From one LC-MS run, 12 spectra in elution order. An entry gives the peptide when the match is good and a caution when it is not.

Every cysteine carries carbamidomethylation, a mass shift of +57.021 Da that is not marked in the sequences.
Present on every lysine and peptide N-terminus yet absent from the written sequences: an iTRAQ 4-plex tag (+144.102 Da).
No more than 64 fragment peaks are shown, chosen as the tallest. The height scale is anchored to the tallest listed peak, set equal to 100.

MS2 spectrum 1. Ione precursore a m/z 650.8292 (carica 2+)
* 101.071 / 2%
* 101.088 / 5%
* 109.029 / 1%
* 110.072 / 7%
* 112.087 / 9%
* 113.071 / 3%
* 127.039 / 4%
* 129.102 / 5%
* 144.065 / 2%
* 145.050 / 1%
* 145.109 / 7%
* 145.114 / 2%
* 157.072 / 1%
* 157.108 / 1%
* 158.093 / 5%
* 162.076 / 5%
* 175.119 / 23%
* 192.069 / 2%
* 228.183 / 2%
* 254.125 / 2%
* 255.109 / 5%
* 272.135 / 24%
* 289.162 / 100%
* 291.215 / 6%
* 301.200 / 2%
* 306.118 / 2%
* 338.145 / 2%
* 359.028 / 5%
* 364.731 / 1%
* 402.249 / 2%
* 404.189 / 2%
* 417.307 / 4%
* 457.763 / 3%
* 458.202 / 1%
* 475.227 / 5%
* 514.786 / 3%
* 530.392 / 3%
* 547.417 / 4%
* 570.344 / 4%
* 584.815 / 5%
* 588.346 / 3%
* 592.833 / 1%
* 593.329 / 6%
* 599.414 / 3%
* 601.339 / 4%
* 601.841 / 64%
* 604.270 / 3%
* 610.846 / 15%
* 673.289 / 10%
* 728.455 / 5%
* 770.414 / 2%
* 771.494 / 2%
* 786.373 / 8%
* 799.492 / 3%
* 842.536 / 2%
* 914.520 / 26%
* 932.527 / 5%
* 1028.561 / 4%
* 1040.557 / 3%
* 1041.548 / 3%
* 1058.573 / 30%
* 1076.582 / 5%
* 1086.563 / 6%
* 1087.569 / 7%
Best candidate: KLS(+79.97)EADNR - confident, 99%
Theoretical neutral mass: 1299.6428 Da
Mass error: +0.8 ppm
Observed mass: 1299.644 Da
Fragment annotation: {"y2": 289.162, "parent-H3PO4 2+": 601.841, "b6-H3PO4": 914.520, "y2-NH3": 272.135, "y1": 175.119, "y6-H3PO4": 673.289, "imm(R-NH3)": 112.087, "y7-H3PO4": 786.373, "tag ion": 145.109, "y4": 475.227, "y1-NH3": 158.093, "b4-H3PO4": 728.455, "b1": 417.307, "b7-H3PO4": 1028.561, "b2": 530.392, "b3-H3PO4": 599.414, "y5": 604.270, "b6-H3PO4 2+": 457.763, "b7-H3PO4 2+": 514.786, "b5-H3PO4": 799.492, "y3": 404.189, "b4-H3PO4 2+": 364.731, "y1-H2O": 157.108, "y4-NH3": 458.202}

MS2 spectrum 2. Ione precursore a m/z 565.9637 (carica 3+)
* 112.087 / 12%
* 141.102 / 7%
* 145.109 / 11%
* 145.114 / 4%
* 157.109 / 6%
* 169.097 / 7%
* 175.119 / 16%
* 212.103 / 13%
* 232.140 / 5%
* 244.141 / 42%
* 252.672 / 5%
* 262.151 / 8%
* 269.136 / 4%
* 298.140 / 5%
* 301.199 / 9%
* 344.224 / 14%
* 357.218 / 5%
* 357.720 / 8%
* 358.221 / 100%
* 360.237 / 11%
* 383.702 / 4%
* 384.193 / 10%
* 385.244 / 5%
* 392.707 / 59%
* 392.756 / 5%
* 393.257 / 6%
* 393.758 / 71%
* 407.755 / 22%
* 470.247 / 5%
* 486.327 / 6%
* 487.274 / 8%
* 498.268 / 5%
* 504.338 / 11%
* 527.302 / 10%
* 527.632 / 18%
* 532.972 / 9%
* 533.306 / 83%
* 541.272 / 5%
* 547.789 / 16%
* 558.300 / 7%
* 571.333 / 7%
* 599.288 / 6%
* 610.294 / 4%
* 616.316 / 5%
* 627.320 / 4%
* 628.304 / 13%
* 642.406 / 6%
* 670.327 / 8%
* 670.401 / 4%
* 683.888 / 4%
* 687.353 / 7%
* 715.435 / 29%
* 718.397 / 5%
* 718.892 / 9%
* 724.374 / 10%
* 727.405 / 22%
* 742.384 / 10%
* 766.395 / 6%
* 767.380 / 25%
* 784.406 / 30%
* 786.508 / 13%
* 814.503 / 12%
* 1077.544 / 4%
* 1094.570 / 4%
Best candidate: SKPNVPAES(+79.97)RSR - possible, 50% / SKPNVPAESRS(+79.97)R - possible, 45%
These differ only in where the modification sits.
Observed mass: 1694.869 Da
Fragment annotation (top candidate): {"b4 2+": 358.221, "parent-H3PO4 3+": 533.306, "y7-H3PO4 2+": 392.707, "y2-H2O": 244.141, "y7-H3PO4": 784.406, "b4": 715.435, "b5 2+": 407.755, "y1": 175.119, "y10-H3PO4 2+": 547.789, "PN internal": 212.103, "a5": 786.508, "b5": 814.503, "imm(R-NH3)": 112.087, "b2": 504.338, "tag ion": 145.109, "b3 2+": 301.199, "y4-H3PO4": 487.274, "y2": 262.151, "PA internal": 169.097, "PA-CO internal": 141.102, "y6-H3PO4": 687.353, "b2-H2O": 486.327, "y1-H2O": 157.109, "b2 2+": 252.672, "y5-H3PO4": 616.316, "b1": 232.140, "PAE internal": 298.140, "y11-H3PO4 2+": 683.888, "y10-H3PO4": 1094.570}

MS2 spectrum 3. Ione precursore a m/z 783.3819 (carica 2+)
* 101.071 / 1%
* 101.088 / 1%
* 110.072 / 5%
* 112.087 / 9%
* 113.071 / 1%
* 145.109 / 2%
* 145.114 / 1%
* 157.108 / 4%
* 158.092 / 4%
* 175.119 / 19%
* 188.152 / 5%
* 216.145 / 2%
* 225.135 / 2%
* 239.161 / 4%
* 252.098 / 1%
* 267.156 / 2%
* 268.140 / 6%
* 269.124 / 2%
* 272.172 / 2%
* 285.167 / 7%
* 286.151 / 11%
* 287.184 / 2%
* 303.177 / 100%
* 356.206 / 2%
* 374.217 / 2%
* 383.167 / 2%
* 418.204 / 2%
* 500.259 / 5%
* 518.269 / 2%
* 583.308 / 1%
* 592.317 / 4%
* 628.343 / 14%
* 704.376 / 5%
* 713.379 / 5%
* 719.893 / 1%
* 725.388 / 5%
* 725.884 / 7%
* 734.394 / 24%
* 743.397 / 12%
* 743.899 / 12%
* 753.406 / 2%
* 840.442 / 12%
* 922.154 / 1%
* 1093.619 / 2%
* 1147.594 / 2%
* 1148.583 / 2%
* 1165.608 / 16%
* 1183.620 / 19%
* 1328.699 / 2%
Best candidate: AASSGPRS(+79.97)PLDQR - probable, 95%
Theoretical neutral mass: 1564.7481 Da
Mass error: +0.8 ppm
Observed mass: 1564.749 Da
Fragment annotation: {"y2": 303.177, "parent-H3PO4 2+": 734.394, "y1": 175.119, "b11-H3PO4": 1165.608, "y5": 628.343, "b8-H3PO4": 840.442, "y2-NH3": 286.151, "imm(R-NH3)": 112.087, "y2-H2O": 285.167, "a1": 188.152, "b5-H2O": 500.259, "y1-NH3": 158.092, "y1-H2O": 157.108, "b1": 216.145, "b5": 518.269, "b3": 374.217, "b3-H2O": 356.206, "b2": 287.184, "tag ion": 145.109, "y3": 418.204, "b7-H2O": 753.406, "b11-H3PO4 2+": 583.308, "imm(Q)": 101.071}

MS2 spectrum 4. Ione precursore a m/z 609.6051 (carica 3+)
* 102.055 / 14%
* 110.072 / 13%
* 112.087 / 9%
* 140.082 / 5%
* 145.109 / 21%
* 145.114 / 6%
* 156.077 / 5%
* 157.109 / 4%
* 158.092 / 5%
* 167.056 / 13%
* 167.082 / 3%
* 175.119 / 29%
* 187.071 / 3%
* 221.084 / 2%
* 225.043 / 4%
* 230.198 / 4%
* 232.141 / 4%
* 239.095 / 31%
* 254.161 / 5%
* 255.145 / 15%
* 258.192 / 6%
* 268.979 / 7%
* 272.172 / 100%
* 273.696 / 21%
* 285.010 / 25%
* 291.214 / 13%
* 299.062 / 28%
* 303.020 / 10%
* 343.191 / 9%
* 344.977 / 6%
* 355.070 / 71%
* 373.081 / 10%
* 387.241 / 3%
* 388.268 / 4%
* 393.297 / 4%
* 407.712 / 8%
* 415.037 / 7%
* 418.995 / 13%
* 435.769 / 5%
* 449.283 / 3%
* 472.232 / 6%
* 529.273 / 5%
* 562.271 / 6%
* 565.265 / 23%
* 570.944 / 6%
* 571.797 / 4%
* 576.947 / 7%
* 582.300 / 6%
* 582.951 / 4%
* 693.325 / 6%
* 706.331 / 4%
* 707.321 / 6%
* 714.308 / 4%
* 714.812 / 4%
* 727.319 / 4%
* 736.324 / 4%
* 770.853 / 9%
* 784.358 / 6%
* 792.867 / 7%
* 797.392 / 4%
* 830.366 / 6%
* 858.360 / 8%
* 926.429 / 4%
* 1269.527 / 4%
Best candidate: LGTS(+79.97)DGEEERQEPR - possible, 60% / LGT(+79.97)SDGEEERQEPR - unlikely, 35%
These differ only in where the modification sits.
Observed mass: 1825.793 Da
Fragment annotation (top candidate): {"y2": 272.172, "y1": 175.119, "y9 2+": 565.265, "tag ion": 145.109, "y2-NH3": 255.145, "imm(E)": 102.055, "y5 2+": 343.191, "imm(R-NH3)": 112.087, "y6 2+": 407.712, "parent-H3PO4 3+": 576.947, "y7 2+": 472.232, "b1": 258.192, "y1-NH3": 158.092, "y4": 529.273, "y2-H2O": 254.161, "a1": 230.198, "y13-H3PO4 2+": 736.324, "y1-H2O": 157.109, "a3": 388.268, "y6-NH3": 797.392, "y7-NH3": 926.429}

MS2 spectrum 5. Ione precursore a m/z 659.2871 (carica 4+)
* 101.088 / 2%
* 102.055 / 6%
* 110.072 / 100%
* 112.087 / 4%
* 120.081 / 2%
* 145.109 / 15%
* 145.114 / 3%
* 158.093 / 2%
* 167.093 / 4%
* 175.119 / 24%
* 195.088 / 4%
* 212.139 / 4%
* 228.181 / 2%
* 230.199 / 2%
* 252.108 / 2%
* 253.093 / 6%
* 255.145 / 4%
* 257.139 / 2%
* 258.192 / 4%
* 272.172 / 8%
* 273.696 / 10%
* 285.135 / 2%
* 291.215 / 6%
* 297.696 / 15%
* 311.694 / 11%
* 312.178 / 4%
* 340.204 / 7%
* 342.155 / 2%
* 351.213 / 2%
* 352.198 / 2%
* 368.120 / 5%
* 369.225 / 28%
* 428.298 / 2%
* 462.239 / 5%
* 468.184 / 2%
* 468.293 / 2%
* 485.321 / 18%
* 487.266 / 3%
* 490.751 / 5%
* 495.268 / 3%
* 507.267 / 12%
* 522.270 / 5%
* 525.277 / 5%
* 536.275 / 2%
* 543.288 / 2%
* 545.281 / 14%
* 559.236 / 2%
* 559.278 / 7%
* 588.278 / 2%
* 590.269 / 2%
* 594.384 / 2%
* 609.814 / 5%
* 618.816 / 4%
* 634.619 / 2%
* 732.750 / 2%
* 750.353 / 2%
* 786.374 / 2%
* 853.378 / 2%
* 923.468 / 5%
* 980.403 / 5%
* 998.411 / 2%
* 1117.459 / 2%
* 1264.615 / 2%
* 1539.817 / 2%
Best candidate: LLGGHGEDGHFHHDDQDSS(+79.97)PPR - likely, 80% / LLGGHGEDGHFHHDDQDS(+79.97)SPPR - unlikely, 15%
These differ only in where the modification sits.
Observed mass: 2633.119 Da
Fragment annotation (top candidate): {"imm(H)": 110.072, "y3": 369.225, "y1": 175.119, "b4": 485.321, "tag ion": 145.109, "b5 2+": 311.694, "y2": 272.172, "b6 2+": 340.204, "b10 2+": 559.278, "imm(E)": 102.055, "HD internal": 253.093, "HDD internal": 368.120, "b9 2+": 490.751, "b8": 923.468, "b8 2+": 462.239, "y5-H3PO4": 525.277, "b1": 258.192, "GH internal": 195.088, "GH-CO internal": 167.093, "imm(R-NH3)": 112.087, "y2-NH3": 255.145, "HF-CO internal": 257.139, "HF internal": 285.135, "b15 3+": 590.269, "GHF internal": 342.155, "b3": 428.298, "a1": 230.199, "y3-NH3": 352.198, "y3-H2O": 351.213, "b11": 1264.615, "imm(F)": 120.081, "GGH internal": 252.108, "y9-H3PO4": 998.411, "y1-NH3": 158.093}

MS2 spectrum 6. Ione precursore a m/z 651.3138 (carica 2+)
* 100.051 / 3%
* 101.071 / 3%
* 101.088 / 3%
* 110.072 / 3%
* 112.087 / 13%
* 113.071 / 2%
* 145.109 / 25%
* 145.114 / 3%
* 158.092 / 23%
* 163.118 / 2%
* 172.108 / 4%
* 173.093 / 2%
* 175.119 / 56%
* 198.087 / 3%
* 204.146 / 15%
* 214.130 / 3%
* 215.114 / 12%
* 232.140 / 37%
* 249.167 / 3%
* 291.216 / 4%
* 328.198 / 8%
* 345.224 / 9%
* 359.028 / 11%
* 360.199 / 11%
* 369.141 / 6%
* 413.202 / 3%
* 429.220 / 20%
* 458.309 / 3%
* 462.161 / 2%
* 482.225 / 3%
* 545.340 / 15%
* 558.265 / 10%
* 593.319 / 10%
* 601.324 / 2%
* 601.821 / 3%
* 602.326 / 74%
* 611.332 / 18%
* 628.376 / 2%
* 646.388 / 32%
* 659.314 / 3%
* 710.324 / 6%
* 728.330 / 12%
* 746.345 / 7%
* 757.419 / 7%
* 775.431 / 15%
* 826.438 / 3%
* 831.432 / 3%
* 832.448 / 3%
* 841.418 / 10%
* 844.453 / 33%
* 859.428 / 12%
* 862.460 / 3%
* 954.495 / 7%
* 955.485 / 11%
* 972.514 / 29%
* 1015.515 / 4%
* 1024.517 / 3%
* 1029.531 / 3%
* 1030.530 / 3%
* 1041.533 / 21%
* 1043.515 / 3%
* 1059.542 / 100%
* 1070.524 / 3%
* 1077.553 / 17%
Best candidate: SQS(+79.97)ETSLLGR - confident, 98%
Theoretical neutral mass: 1300.6146 Da
Mass error: -1.2 ppm
Observed mass: 1300.613 Da
Fragment annotation: {"parent-H3PO4 2+": 602.326, "y1": 175.119, "b1": 232.140, "y8-H3PO4": 844.453, "y6": 646.388, "b8-H3PO4": 972.514, "tag ion": 145.109, "y1-NH3": 158.092, "b3-H3PO4": 429.220, "a1": 204.146, "y7": 775.431, "y5": 545.340, "imm(R-NH3)": 112.087, "b7-H3PO4": 859.428, "y2-NH3": 215.114, "b2": 360.199, "b4-H3PO4": 558.265, "y3": 345.224, "y3-NH3": 328.198, "y7-H2O": 757.419, "b6-H3PO4": 746.345, "y4": 458.309, "imm(Q)": 101.071, "b9-H3PO4 M+1": 1030.530, "b9-H3PO4": 1029.531, "b5-H3PO4": 659.314, "y2-H2O": 214.130, "y6-H2O": 628.376}

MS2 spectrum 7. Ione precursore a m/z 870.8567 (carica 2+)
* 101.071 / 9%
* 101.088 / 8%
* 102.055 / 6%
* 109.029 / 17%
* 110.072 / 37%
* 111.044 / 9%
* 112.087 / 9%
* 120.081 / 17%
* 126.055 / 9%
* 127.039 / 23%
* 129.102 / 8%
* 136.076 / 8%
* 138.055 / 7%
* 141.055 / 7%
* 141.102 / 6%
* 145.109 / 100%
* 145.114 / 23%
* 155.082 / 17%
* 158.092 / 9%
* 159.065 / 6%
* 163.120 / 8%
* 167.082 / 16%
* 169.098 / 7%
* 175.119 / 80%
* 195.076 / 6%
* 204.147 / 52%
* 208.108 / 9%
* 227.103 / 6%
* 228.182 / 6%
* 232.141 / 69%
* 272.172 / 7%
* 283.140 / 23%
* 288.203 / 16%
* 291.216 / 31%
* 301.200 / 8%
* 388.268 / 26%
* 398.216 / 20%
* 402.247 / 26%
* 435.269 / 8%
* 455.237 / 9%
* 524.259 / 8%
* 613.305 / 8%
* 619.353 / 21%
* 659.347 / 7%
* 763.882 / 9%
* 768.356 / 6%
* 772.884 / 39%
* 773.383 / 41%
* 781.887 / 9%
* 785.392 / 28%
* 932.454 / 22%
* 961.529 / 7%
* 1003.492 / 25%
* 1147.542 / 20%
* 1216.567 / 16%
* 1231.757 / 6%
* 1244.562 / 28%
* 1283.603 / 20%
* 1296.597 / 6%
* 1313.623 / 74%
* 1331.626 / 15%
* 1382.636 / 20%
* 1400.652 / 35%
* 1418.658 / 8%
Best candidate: SPS(+79.97)GSAFGS(+79.97)QENLR - likely, 75% / S(+79.97)PSGSAFGS(+79.97)QENLR - unlikely, 20%
These differ only in where the modification sits.
Observed mass: 1739.699 Da
Fragment annotation (top candidate): {"tag ion": 145.109, "y1": 175.119, "b1": 232.141, "a1": 204.147, "y7-H3PO4": 785.392, "y3": 402.247, "y9-H3PO4": 1003.492, "y8-H3PO4": 932.454, "b3-H3PO4": 398.216, "y11-H3PO4": 1147.542, "imm(F)": 120.081, "y2": 288.203, "imm(Q)": 101.071, "b4-H3PO4": 455.237, "imm(R-NH3)": 112.087, "y1-NH3": 158.092, "b6-H3PO4": 613.305, "a2": 301.200, "y5": 659.347, "imm(E)": 102.055}

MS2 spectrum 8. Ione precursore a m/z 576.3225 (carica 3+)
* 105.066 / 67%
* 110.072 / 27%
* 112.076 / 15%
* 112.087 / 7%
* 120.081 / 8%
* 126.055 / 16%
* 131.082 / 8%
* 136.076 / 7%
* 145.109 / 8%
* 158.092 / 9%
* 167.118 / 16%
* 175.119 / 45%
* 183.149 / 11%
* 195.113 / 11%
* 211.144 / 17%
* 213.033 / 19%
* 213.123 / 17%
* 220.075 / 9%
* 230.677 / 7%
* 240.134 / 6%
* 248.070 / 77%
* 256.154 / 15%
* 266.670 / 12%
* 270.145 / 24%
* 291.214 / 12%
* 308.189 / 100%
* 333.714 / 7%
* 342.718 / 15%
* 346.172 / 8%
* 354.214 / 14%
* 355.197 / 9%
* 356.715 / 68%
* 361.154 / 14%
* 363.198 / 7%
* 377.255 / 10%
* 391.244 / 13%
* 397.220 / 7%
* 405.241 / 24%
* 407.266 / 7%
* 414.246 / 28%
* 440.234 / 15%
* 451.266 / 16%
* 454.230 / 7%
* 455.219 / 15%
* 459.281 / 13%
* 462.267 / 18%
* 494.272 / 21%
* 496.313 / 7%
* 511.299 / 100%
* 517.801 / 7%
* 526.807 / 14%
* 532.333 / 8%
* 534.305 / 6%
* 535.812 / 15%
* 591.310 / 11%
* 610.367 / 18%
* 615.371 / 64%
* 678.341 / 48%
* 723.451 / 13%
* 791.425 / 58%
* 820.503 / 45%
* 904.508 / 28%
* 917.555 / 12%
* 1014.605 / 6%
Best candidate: KDT(+79.97)PPPLVPPAAR - confident, 99%
Theoretical neutral mass: 1725.9422 Da
Mass error: +2.0 ppm
Observed mass: 1725.946 Da
Fragment annotation: {"y5": 511.299, "b3-H3PO4 2+": 308.189, "b4-H3PO4 2+": 356.715, "b3-H3PO4": 615.371, "y1": 175.119, "y8": 820.503, "y4": 414.246, "b5-H3PO4 2+": 405.241, "y5-NH3": 494.272, "y6": 610.367, "PL internal": 211.144, "PP-CO internal": 167.118, "y5 2+": 256.154, "y9 2+": 459.281, "y7": 723.451, "b2 2+": 266.670, "y9": 917.555, "PP internal": 195.113, "PL-CO internal": 183.149, "y1-NH3": 158.092, "tag ion": 145.109, "b2": 532.333, "b5 2+": 454.230, "y4-NH3": 397.220, "PPLV internal": 407.266, "imm(R-NH3)": 112.087, "y10": 1014.605, "PAA internal": 240.134}

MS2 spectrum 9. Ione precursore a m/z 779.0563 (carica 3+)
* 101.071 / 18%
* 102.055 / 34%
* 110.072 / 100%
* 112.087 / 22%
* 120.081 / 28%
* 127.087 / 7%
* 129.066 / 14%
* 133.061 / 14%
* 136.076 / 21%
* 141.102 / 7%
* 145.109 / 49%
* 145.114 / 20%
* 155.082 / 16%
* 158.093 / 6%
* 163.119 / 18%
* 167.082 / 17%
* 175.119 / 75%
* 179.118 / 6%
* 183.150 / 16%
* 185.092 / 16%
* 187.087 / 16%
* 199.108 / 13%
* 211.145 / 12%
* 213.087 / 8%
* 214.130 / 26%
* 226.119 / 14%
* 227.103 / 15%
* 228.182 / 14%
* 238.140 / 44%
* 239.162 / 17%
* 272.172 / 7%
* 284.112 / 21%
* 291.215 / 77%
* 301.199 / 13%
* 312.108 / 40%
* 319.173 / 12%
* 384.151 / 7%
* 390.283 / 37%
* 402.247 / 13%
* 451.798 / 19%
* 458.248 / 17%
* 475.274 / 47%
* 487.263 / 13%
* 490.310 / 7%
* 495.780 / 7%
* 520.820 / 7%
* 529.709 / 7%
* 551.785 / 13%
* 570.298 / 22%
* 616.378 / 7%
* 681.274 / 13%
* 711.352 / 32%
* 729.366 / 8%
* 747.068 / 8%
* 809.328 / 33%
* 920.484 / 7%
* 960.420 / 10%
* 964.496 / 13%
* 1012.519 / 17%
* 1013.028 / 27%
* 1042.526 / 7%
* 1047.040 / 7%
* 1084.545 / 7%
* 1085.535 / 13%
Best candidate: S(+79.97)PSGGAAGPLLTPSQSLDGSRR - probable, 90%
Theoretical neutral mass: 2334.1451 Da
Mass error: +0.8 ppm
Observed mass: 2334.147 Da
Fragment annotation: {"y1": 175.119, "tag ion": 145.109, "y4": 475.274, "y4 2+": 238.140, "b1": 312.108, "b8": 809.328, "b8-H3PO4": 711.352, "y21 2+ M+1": 1013.028, "imm(R-NH3)": 112.087, "a1": 284.112, "imm(Q)": 101.071, "y21 2+": 1012.519, "y4-NH3": 458.248, "AGP internal": 226.119, "y10 2+": 551.785, "b6": 681.274, "y10-NH3": 1085.535, "y10-H2O": 1084.545, "y19 2+": 920.484, "y1-NH3": 158.093}

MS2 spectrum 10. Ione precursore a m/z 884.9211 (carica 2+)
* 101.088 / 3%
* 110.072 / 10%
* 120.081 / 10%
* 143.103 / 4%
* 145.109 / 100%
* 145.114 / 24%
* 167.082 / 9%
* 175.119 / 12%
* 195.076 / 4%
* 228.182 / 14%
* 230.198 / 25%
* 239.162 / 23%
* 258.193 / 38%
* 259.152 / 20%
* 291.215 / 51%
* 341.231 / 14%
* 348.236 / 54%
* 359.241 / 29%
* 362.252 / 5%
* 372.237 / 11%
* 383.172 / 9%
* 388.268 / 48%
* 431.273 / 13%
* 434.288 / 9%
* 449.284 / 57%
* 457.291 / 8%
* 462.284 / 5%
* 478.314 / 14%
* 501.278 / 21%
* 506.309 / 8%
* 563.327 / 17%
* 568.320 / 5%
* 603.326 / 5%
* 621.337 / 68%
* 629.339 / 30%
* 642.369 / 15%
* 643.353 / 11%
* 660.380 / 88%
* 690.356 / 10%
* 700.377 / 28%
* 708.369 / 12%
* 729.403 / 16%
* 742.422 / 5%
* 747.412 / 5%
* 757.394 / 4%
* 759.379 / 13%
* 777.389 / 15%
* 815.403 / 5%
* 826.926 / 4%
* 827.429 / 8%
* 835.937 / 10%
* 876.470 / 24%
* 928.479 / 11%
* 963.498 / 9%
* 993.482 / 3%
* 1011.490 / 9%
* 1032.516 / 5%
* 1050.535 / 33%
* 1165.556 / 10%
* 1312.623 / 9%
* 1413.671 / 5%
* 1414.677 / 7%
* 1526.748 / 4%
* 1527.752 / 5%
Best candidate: LTFDSSFS(+79.97)PNTGK - probable, 85% / LTFDSS(+79.97)FSPNTGK - unlikely, 15%
These differ only in where the modification sits.
Theoretical neutral mass: 1767.8324 Da
Mass error: -2.7 ppm
Observed mass: 1767.828 Da
Fragment annotation (top candidate): {"tag ion": 145.109, "y5": 660.380, "b4": 621.337, "y3": 449.284, "y2": 348.236, "y1": 291.215, "b1": 258.193, "y9-H3PO4": 1050.535, "b2": 359.241, "a1": 230.198, "y7-H3PO4": 876.470, "y4": 563.327, "y6-H3PO4": 729.403, "b6-H2O": 777.389, "y5-H2O": 642.369, "b2-H2O": 341.231, "a3": 478.314, "y3-H2O": 431.273, "b5": 708.369, "y5-NH3": 643.353, "imm(F)": 120.081, "b5-H2O": 690.356, "parent-H3PO4 2+": 835.937, "y10-H3PO4": 1165.556, "y11-H3PO4": 1312.623, "b8-H3PO4": 1011.490, "y8-H3PO4": 963.498, "b3": 506.309, "y12-H3PO4 M+1": 1414.677, "b4-H2O": 603.326, "y12-H3PO4": 1413.671}

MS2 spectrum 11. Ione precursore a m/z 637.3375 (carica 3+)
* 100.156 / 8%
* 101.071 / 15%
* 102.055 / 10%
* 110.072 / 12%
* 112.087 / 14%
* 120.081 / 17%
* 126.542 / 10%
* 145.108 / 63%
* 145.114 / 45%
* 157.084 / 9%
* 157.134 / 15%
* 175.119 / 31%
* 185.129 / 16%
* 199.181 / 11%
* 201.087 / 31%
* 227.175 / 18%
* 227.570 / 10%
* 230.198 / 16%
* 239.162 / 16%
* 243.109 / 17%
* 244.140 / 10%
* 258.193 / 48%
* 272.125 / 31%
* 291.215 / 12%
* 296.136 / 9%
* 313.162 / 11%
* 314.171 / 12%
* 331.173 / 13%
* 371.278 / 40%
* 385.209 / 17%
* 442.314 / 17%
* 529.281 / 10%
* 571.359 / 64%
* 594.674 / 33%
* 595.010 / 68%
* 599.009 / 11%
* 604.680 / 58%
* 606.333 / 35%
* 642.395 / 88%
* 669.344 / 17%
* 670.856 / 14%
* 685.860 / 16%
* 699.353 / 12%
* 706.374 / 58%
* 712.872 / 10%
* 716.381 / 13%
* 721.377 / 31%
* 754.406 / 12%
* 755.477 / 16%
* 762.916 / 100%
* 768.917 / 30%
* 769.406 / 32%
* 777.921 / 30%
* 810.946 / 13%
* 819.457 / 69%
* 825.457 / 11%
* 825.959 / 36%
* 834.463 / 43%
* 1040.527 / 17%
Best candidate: LLAEALNQVTQRSS(+79.97)R - probable, 85% / LLAEALNQVTQRS(+79.97)SR - unlikely, 15%
These differ only in where the modification sits.
Theoretical neutral mass: 1908.9904 Da
Mass error: +0.1 ppm
Observed mass: 1908.991 Da
Fragment annotation (top candidate): {"b5": 642.395, "b14-H3PO4 2+": 819.457, "b4": 571.359, "tag ion": 145.108, "parent-H3PO4 3+": 604.680, "b1": 258.193, "b2": 371.278, "AEA internal": 272.125, "y1": 175.119, "y13-H3PO4 2+": 721.377, "y14-H3PO4 2+": 777.921, "b3": 442.314, "LAEA internal": 385.209, "b6": 755.477, "y12-H3PO4 2+": 685.860, "a1": 230.198, "imm(Q)": 101.071, "imm(R-NH3)": 112.087, "y6-H3PO4": 716.381, "y3-H3PO4": 331.173, "LAE internal": 314.171, "y9-H3PO4 2+": 529.281, "imm(E)": 102.055, "y2-H3PO4": 244.140}

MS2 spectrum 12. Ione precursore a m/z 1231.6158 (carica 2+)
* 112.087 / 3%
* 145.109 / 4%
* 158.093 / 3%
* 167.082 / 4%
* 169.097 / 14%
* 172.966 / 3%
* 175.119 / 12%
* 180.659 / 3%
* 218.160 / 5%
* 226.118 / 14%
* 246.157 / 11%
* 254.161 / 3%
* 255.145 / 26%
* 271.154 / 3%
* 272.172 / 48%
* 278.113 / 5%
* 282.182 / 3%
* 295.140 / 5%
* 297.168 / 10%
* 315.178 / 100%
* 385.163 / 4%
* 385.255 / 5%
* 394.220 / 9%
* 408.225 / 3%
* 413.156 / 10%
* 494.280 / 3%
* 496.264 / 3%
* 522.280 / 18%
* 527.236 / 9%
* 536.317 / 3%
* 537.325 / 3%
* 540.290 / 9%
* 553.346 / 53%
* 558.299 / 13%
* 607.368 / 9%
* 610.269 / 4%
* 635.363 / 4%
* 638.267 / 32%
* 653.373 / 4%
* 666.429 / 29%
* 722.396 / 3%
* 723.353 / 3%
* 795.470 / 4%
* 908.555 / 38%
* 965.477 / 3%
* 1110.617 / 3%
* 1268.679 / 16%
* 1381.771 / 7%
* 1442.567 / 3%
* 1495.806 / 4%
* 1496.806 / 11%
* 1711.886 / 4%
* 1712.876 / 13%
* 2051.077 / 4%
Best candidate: TS(+79.97)PQLSENLGTSDLELPAIPR - confident, 99%
Theoretical neutral mass: 2461.2223 Da
Mass error: -2.1 ppm
Observed mass: 2461.217 Da
Fragment annotation: {"b2-H3PO4": 315.178, "y5": 553.346, "y2": 272.172, "y8": 908.555, "b4": 638.267, "y6": 666.429, "y2-NH3": 255.145, "y12": 1268.679, "PA internal": 169.097, "PQ internal": 226.118, "y1": 175.119, "b1": 246.157, "b2": 413.156, "b4-H3PO4": 540.290, "y13": 1381.771, "a1": 218.160, "y3": 385.255, "b5-H3PO4": 653.373, "a4": 610.269, "y7": 795.470, "y16": 1711.886, "a2": 385.163, "tag ion": 145.109, "y14": 1495.806, "LPA internal": 282.182, "y10": 1110.617, "y2-H2O": 254.161, "imm(R-NH3)": 112.087, "y5-NH3": 536.317, "y1-NH3": 158.093}

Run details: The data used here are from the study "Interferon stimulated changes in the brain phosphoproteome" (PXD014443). The sample under study is from Mus musculus. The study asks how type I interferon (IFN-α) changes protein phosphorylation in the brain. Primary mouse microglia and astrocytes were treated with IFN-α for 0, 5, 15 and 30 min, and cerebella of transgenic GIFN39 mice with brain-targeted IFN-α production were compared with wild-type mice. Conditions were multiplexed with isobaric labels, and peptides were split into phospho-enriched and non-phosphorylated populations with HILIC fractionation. Sample conditions: material: primary astrocytes; extract: singly phosphorylated peptides; fraction: 2. Peptides were produced with trypsin as the protease. Acquisition was done on Q Exactive.